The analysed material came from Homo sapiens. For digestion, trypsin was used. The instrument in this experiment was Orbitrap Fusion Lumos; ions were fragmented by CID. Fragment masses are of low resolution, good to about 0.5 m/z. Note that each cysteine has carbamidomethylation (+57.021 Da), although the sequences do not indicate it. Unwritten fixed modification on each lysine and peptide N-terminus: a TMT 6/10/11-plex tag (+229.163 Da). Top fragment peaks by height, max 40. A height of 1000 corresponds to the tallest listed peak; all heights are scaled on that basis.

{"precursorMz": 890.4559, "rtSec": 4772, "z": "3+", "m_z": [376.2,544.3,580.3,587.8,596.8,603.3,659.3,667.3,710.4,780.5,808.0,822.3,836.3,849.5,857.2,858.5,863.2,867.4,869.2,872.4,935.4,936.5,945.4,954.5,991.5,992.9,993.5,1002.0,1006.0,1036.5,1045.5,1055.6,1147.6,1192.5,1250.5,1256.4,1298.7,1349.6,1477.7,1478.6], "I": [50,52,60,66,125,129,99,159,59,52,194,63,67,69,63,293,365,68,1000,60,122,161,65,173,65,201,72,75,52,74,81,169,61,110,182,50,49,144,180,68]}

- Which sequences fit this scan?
  AQDDYISLDVQHTSSISGM(ox)K
Confidence in the match: firm, 99%
Other possibilities: none close

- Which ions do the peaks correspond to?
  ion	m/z
y1	376.2
y3	580.3
y4	667.3
y5	780.5
y6	867.4
y7	954.5
y8	1055.6
y9	1192.5
y9++	596.8
y11++	710.4
y16++	1006.0
b3	544.3
b4	659.3
b5	822.3
b6	935.4
b9	1250.5
b10	1349.6
b11	1477.7
b12++	808.0
b13++	858.5
b15++	945.4
b16++	1002.0
b17++	1045.5
b19++	1147.6
b16-H2O++	992.9
b17-H2O++	1036.5
b15-H2O++ or y7-H2O	936.5
b11 13C	1478.6

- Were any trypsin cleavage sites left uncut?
  None.

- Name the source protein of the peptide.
  Intron Large complex component GCFC2 (GCFC2, P16383), residues 152 to 171.

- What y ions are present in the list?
  y1, y3, y4, y5, y6, y7, y8, y9, y11 and y16.